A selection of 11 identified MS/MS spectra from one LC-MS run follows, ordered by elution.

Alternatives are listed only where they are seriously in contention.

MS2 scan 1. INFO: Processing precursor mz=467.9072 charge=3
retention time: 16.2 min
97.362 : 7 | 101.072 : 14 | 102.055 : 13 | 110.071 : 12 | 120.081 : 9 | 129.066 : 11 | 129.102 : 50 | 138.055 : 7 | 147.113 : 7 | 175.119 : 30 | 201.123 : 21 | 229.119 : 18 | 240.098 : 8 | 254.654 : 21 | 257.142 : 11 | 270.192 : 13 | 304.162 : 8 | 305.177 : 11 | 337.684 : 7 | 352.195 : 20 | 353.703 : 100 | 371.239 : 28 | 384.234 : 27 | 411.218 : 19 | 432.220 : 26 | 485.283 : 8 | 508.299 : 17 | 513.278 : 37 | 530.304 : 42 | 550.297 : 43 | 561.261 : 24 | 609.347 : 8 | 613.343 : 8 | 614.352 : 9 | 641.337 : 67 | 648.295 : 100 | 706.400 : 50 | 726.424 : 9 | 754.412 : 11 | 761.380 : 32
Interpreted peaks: Q immonium 101.07, E immonium 102.06, y1 175.12, internal LS 201.12, b4++ 257.14, b2 270.19, y2 304.16, b3 384.23, y3 432.22, a4 485.28, b4 513.28, y4 561.26, a5 613.34, b5 641.34, y5 648.30, y6 761.38
Top candidate: RLNEQLSEQER
Assignment confidence: very high, 99%

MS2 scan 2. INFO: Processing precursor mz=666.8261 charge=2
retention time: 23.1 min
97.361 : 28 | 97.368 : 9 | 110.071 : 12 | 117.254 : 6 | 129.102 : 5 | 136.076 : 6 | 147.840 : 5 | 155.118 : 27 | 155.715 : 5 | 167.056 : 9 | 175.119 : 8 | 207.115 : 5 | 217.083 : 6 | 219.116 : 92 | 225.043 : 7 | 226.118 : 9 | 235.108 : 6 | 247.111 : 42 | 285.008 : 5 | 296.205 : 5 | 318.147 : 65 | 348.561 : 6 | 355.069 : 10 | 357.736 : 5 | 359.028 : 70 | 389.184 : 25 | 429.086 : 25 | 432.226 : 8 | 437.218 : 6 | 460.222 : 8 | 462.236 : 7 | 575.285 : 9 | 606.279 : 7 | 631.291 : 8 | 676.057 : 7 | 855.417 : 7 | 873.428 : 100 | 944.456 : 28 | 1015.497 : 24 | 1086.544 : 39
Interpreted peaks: y1-H2O 129.10, a2 219.12, internal APG 226.12, b2 247.11, b3 318.15, b4 389.18, a5 432.23, y8++ 437.22, b5 460.22, y5 606.28, y8-H2O 855.42, y8 873.43, y9 944.46, y10 1015.50, y11 1086.54
Top candidate: M[Oxidation]VAAAPGLSDEQK
Assignment confidence: high, 90%

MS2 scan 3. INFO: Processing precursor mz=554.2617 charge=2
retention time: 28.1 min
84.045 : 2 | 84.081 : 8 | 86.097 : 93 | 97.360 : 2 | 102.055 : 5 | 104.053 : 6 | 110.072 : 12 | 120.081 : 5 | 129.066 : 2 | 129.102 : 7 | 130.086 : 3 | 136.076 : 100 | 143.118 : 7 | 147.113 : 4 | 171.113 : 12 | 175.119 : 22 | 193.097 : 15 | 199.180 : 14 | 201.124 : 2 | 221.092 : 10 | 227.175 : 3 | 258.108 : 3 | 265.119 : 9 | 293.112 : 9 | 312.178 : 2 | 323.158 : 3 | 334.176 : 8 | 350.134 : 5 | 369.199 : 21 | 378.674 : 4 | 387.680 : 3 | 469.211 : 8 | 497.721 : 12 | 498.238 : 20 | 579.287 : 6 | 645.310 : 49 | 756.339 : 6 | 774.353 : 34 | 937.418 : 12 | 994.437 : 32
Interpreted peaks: E-H2O immonium 84.05, L/I immonium 86.10, E immonium 102.06, H immonium 110.07, F immonium 120.08, Y immonium 136.08, a2 143.12, b2 171.11, y1 175.12, internal GY-CO 193.10, internal GY 221.09, internal YE-CO 265.12, internal YE 293.11, y2 312.18, y5++ 323.16, b3 334.18, internal GYE 350.13, y3 369.20, y6-H2O++ 378.67, y6++ 387.68, y7++ 469.21, y8++ 497.72, y4 498.24, y5 645.31, y6-H2O 756.34, y6 774.35, y7 937.42, y8 994.44
Top candidate: LGYEFEGHR
Assignment confidence: very high, 99%

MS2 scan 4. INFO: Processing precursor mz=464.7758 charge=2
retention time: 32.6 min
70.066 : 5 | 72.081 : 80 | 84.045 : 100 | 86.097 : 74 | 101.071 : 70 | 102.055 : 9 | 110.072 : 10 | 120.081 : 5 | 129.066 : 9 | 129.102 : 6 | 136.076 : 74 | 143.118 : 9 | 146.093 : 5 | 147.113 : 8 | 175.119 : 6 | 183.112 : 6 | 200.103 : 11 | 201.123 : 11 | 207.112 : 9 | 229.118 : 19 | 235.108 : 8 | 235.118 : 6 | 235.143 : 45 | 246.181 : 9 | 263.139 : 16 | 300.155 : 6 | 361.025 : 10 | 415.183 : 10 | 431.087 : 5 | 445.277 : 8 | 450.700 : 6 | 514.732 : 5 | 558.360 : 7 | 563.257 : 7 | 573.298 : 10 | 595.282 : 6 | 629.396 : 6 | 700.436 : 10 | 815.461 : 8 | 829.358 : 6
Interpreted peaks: V immonium 72.08, Q-NH3 immonium 84.05, L/I immonium 86.10, Q immonium 101.07, y1-H2O 129.10, y1 147.11, a2 201.12, b2 229.12, y2 246.18, b3 300.16, y4 445.28, y5 558.36, y6 629.40, y7 700.44, y8 815.46
Top candidate: LDAAIAQVK
Assignment confidence: very high, 99%

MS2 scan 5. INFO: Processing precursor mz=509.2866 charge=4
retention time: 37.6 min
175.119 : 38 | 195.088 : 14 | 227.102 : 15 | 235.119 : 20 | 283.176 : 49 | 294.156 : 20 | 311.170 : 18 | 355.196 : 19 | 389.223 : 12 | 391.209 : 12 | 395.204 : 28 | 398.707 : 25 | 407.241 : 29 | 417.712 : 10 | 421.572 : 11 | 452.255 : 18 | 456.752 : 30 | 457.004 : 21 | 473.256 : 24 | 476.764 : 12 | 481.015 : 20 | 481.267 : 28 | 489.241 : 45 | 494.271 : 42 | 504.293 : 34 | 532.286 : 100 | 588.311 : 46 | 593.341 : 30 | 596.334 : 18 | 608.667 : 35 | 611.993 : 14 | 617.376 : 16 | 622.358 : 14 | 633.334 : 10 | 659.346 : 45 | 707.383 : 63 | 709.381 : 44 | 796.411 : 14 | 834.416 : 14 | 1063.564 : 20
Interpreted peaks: y1 175.12, internal HG 195.09, internal PE 227.10, internal PH 235.12, internal KPG 283.18, internal HGV 294.16, y10+++ 355.20, internal PHGV 391.21, y7++ 398.71, internal HGVI 407.24, y17++++ 456.75, y17++++ iso1 457.00, y13+++ 473.26, y18++++ 481.02, y18++++ iso1 481.27, y4 489.24, b5 504.29, y10++ 532.29, y5 588.31, y11++ 596.33, y17+++ 608.67, b6 617.38, internal PEKPGL 622.36, y6 659.35, y13++ 709.38, y7 796.41, y10 1063.56
Top candidate: IPHGVIPEKPGLHAVAQDR
Assignment confidence: very high, 99%

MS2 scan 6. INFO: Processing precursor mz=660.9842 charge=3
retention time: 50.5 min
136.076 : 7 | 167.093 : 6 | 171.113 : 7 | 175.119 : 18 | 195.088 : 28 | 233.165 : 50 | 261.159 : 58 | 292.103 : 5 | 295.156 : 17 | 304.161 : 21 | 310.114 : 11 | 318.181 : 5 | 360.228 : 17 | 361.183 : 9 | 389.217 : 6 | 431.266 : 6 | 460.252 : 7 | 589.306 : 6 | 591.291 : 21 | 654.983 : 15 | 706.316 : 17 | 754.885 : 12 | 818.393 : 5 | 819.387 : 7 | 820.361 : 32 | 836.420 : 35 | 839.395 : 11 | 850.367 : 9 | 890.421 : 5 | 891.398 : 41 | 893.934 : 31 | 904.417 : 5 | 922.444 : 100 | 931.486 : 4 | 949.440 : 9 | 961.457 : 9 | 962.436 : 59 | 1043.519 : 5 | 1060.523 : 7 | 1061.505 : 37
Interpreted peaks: Y immonium 136.08, a2 167.09, y1 175.12, b2 195.09, b3-H2O 292.10, y4++ 295.16, y2 304.16, b3 310.11, y4 589.31, p-H2O+++ 654.98, y12++ 754.89, y13++ 836.42, b14++ 839.40, y6-NH3 850.37, y14++ 893.93, y15++ 922.44, y7-NH3 949.44
Top candidate: HGDYSLTQIVYDREER
Assignment confidence: high, 90%
Further peaks fit a co-eluting peptide: LFVAANNMVGER [z=2] - b2 261.16, b3 360.23, y3 361.18, b4 431.27, y4 460.25, y5 591.29, y9 961.46, y10 1060.52

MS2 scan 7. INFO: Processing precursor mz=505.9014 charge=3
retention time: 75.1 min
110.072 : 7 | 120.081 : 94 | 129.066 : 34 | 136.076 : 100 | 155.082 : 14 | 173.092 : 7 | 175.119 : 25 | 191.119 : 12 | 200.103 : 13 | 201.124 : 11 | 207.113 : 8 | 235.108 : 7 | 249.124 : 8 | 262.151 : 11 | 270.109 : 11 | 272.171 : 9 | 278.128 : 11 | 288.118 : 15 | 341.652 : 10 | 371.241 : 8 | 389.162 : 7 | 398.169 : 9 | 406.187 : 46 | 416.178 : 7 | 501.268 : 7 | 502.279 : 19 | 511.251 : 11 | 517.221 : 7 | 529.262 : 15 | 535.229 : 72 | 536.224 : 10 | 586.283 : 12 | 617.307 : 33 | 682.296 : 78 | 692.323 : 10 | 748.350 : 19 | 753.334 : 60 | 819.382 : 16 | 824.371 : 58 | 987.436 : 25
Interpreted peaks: F immonium 120.08, b2 129.07, Y immonium 136.08, internal AT-H2O 155.08, internal AT 173.09, y1 175.12, b3 200.10, internal YA-CO 207.11, internal YA 235.11, internal ATD-H2O 270.11, y2 278.13, internal ATD 288.12, y5++ 341.65, y3-NH3 389.16, b5-H2O 398.17, y3 406.19, b5 416.18, a6 501.27, b6-H2O 511.25, y4-H2O 517.22, b6 529.26, y4 535.23, y5 682.30, b7 692.32, y6 753.33, y7 824.37, y8 987.44
Top candidate: GAATDIYAAFEQCR
Assignment confidence: high, 90%
Further peaks fit a co-eluting peptide: EQGVTAIAMDMVPR [z=3] - y2 272.17, y3 371.24, y4 502.28, b6 586.28, y5 617.31, y6 748.35, y7 819.38

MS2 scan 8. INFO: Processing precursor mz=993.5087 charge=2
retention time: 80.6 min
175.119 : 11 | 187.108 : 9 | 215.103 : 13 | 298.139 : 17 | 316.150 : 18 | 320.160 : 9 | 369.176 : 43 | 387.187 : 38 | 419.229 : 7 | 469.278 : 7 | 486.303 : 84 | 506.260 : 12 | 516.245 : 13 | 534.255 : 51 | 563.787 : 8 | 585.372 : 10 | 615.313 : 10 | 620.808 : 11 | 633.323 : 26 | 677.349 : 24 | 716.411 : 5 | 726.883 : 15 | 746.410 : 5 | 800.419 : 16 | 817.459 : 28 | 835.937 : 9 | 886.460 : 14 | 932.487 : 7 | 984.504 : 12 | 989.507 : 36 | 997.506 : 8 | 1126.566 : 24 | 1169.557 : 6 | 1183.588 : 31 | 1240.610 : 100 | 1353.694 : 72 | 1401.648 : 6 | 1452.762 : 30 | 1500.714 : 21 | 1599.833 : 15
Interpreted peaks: y1 175.12, a2 187.11, b2 215.10, b3-H2O 298.14, b3 316.15, internal TAF 320.16, b4-H2O 369.18, b4 387.19, internal VTAF 419.23, y4-NH3 469.28, y4 486.30, a5 506.26, b5-H2O 516.25, b5 534.26, y10++ 563.79, y5 585.37, b6-H2O 615.31, y12++ 620.81, b6 633.32, y13++ 677.35, y6 716.41, y14++ 726.88, b7 746.41, y15++ 800.42, y7 817.46, y16++ 835.94, y17++ 886.46, y8 932.49, p-H2O++ 984.50, y9 989.51, b10 997.51, y10 1126.57, b12 1169.56, y11 1183.59, y12 1240.61, y13 1353.69, b14 1401.65, y14 1452.76, b15 1500.71, y15 1599.83
Top candidate: DVTAFVLGGHGDTMVPLTR
Assignment confidence: very high, 99%

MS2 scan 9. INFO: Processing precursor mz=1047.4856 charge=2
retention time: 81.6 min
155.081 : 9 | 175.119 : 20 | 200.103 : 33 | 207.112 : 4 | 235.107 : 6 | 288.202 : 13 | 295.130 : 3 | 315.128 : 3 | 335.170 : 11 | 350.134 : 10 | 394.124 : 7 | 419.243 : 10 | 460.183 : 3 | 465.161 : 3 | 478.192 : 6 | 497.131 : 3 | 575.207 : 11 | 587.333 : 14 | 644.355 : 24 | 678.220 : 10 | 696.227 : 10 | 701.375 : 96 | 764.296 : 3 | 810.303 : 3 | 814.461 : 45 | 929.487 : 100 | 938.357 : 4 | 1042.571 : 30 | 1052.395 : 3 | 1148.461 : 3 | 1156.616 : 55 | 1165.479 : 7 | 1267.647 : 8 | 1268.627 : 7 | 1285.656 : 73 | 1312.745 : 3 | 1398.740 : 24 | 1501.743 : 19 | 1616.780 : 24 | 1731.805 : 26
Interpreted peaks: internal GP 155.08, y1 175.12, b3 200.10, internal AY-CO 207.11, internal AY 235.11, y2 288.20, internal AYD 350.13, internal YDD 394.12, y3 419.24, b5-H2O 460.18, internal AYDD 465.16, b5 478.19, internal YDDC 497.13, b6-H2O 575.21, y5 587.33, y6 644.36, b7-H2O 678.22, b7 696.23, y7 701.38, y8 814.46, y9 929.49, b9 938.36, y10 1042.57, b10 1052.40, b11-NH3 1148.46, y11 1156.62, b11 1165.48, y12-H2O 1267.65, y12-NH3 1268.63, y12 1285.66, y13 1398.74, y14 1501.74, y15 1616.78, y16 1731.81
Top candidate: GAAYDDCIENIDIGGPAMIR
Assignment confidence: high, 90%

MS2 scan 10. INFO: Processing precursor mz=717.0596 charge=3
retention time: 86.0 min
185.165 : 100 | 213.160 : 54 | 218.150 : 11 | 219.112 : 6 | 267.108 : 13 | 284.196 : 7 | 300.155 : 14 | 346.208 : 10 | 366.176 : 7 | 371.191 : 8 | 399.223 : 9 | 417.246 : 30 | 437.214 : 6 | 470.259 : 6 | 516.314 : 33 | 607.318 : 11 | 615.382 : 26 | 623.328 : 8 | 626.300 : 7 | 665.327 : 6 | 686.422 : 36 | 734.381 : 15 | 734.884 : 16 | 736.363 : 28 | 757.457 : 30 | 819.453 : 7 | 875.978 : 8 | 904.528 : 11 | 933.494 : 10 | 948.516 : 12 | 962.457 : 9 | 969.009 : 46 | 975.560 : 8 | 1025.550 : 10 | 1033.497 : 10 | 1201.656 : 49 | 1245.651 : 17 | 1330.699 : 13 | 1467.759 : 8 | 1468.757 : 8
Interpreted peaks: a2 185.17, b2 213.16, y2 218.15, internal AF 219.11, internal HE 267.11, b3 284.20, internal LAD 300.16, y3 346.21, internal VHE 366.18, internal ADLA 371.19, b4 399.22, y4 417.25, internal AVHE 437.21, y5 516.31, y6 615.38, b12++ 623.33, y7 686.42, y14++ 734.38, y14++ iso1 734.88, y8 757.46, y17++ 875.98, y9 904.53, y18++ 933.49, b9 948.52, y19++ 969.01, y10 975.56, y20++ 1025.55, y12 1201.66, b12 1245.65, y13 1330.70, y14 1467.76, y14 iso1 1468.76
Top candidate: VLADLAVHEPEAFAAVVAQAK
Assignment confidence: very high, 99%

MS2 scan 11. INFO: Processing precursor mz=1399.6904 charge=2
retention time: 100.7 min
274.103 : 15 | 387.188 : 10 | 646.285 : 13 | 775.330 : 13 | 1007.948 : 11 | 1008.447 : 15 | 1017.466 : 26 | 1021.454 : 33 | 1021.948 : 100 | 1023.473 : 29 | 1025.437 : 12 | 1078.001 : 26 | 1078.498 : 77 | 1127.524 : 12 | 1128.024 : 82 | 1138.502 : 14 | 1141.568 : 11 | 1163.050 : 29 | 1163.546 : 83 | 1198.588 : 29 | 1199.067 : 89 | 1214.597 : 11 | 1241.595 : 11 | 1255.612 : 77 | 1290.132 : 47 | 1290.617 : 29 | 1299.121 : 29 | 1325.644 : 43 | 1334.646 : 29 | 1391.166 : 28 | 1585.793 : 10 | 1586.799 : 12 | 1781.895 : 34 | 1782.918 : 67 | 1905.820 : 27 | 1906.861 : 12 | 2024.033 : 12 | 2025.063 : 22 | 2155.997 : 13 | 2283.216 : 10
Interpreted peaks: b3 274.10, b4 387.19, b7 646.29, b8 775.33, b11 1017.47, b21++ 1021.45, b22++ 1078.00, b23++ 1127.52, b24++ 1163.05, b28-NH3++ 1325.64, p-NH3++ 1391.17, y16 1585.79, y16 iso1 1586.80, y18 1781.90, y21 2024.03
Top candidate: TGDLMGAEGGKPVSTAEMGDHIVAALSAL
Assignment confidence: high, 90%

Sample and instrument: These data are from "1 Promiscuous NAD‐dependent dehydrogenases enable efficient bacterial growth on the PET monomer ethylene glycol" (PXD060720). Taxonomy: Paracoccus denitrificans SD1. Cell pellets lysed in detergent with heat and sonication, reduced (TCEP), alkylated (iodoacetamide), SP3 cleanup and tryptic digest, C18 desalting; nanoLC C18 reversed-phase, Orbitrap, data-independent acquisition. Sample details: material: cells. The proteins had been digested by trypsin. Acquisition details: instrument Orbitrap Exploris 480, fragmentation HCD.